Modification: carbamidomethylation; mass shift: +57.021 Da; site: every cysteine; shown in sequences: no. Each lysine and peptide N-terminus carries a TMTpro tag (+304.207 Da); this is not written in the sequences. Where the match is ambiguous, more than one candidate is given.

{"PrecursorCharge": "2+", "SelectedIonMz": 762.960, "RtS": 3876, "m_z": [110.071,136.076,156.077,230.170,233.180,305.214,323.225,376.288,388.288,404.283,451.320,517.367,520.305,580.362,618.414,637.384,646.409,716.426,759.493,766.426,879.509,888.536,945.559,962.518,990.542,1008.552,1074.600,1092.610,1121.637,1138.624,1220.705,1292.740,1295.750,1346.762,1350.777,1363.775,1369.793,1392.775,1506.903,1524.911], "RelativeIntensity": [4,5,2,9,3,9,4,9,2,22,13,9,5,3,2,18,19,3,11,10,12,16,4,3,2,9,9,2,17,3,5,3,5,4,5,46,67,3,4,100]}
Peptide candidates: {"VLELEGEK": 0.99}
Monoisotopic mass: 1523.9056 Da; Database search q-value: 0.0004; Neutral mass: 1523.905 Da; Order taken from the database: none
Fragment annotation:
| m/z | ion |
|---|---|
| 1524.911 | precursor |
| 404.283 | b1 |
| 646.409 | b3 |
| 637.384 | y3 |
| 1121.637 | y7 |
| 888.536 | b5 |
| 451.320 | y1 |
| 879.509 | y5 |
| 759.493 | b4 |
| 766.426 | y4 |
| 1074.600 | b7 |
| 1008.552 | y6 |
| 305.214 | cleaved tag |
| 517.367 | b2 |
| 376.288 | a1 |
| 945.559 | b6 |
| 580.362 | y2 |
| 618.414 | a3 |
| 990.542 | y6-H2O |

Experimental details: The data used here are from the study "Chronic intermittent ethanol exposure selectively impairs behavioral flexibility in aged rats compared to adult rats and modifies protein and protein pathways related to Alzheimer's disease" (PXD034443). organism=Rattus norvegicus. Sample details: material: hippocampus; time: young adult (8 weeks old at start); tmt mix: ethanol gavage and water gavage rats; fraction: 23. enzyme=trypsin. Spectra were acquired on Q Exactive HF.